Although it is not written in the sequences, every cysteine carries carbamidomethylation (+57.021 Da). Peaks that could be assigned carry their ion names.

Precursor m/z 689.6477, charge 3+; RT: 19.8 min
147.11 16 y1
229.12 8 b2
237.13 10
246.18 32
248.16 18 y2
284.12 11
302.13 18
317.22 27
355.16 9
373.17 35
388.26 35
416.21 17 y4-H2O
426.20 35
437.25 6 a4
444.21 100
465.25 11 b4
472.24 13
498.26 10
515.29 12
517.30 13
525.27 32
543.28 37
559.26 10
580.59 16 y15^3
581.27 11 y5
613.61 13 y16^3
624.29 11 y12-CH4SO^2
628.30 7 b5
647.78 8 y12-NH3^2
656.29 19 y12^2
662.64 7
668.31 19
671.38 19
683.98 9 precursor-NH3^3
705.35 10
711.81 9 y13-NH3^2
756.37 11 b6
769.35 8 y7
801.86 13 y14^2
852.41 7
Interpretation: LDVHYQPGHNHTSM[Oxidation]GETK
Probability correct: 90%
Lower-ranked matches: none in contention
Chemical formula: C87H131N27O30S
Explained intensity: 30%
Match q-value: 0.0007
Protein: Nitrous-oxide reductase (nosZ, A0A9W6GZE9)
Position in protein: 429-446
Precursor neutral mass: 2065.921 Da

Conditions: The sample analysed here came from Methylocystis hydrogenophila. The sample: strain: SC2; material: cells. The protein sample was treated with trypsin for digestion. The data come from Q Exactive.